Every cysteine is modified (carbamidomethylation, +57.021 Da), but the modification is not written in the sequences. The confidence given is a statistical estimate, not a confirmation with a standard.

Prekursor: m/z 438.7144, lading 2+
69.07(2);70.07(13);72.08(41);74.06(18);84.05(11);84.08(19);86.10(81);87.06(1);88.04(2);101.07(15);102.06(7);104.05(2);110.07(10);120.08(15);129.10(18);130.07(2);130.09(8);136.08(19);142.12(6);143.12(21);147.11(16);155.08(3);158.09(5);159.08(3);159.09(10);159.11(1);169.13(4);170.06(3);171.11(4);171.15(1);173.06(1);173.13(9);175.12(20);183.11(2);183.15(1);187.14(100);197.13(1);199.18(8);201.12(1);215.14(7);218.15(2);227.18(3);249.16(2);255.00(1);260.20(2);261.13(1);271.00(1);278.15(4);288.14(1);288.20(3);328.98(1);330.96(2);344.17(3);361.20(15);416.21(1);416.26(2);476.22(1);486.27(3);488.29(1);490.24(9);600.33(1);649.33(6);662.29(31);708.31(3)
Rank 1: TIGDEWR
How sure: high
Modified residues: none
Elemental formula: C38H57N11O13
Error: +0.6 ppm
Intensity explained: 57%
Bonds covered: 4 of 6
Order taken from the database: T1-I2, G3-D4
Ions assigned: a2 = 187.14, imm L/I = 86.10, y5 = 662.29, internal IG-CO = 143.12, y1 = 175.12, a1 = 74.06, y2 = 361.20, imm E-H2O = 84.05, imm W = 159.09, y3 = 490.24, imm E = 102.06, b2 = 215.14, y1-NH3 = 158.09, internal IG = 171.11, y2-NH3 = 344.17, imm D = 88.04, b2-H2O = 197.13, internal GD = 173.06

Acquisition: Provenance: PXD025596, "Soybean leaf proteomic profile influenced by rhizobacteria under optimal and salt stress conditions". Sample organism: Glycine max. Enzyme used for proteolysis: trypsin. MS instrument: Q Exactive HF.